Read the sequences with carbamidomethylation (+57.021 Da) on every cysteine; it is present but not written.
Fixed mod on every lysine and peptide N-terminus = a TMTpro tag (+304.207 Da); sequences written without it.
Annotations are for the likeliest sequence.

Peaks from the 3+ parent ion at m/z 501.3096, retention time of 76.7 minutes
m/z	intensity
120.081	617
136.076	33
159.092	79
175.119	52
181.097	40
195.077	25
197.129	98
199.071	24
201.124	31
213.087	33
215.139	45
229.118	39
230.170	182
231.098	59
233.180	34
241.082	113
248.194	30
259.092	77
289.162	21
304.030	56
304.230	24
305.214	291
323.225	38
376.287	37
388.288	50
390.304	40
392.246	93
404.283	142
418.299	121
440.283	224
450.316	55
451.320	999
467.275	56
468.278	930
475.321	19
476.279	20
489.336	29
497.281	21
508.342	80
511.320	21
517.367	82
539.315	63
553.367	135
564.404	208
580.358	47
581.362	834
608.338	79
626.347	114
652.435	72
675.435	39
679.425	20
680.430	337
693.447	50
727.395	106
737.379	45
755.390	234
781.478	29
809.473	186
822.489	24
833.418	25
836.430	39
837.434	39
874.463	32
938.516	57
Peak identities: {"y1": 451.320, "y2": 564.404, "y3": 693.447, "y4": 822.489, "b1": 468.278, "b2": 581.362, "b3": 680.430, "b4": 809.473, "b5": 938.516, "y3-H2O": 675.435, "a1": 440.283, "a2": 553.367, "a3": 652.435, "a4": 781.478, "VE-CO internal": 201.124, "VE internal": 229.118, "EE-CO internal": 231.098, "EE-H2O internal": 241.082, "EE internal": 259.092, "imm. Y": 136.076, "cleaved tag": 305.214}
Candidate: YLVEEIK
Estimated confidence: 0.99
Other possibilities: none
Modifications: only the fixed ones; Formula: C58[13C]14H118N10[15N]4O19; Intensity explained: 61%; Species: Rattus norvegicus; Measured neutral mass: 1500.907 Da; Order taken from the database: none

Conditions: The sample was obtained from Rattus norvegicus. Sample conditions: strain: Wistar (RjHan:WI), male; material: liver; fraction: 1. Enzymatic digestion was performed using trypsin. Run on Q Exactive HF, fragmented with HCD.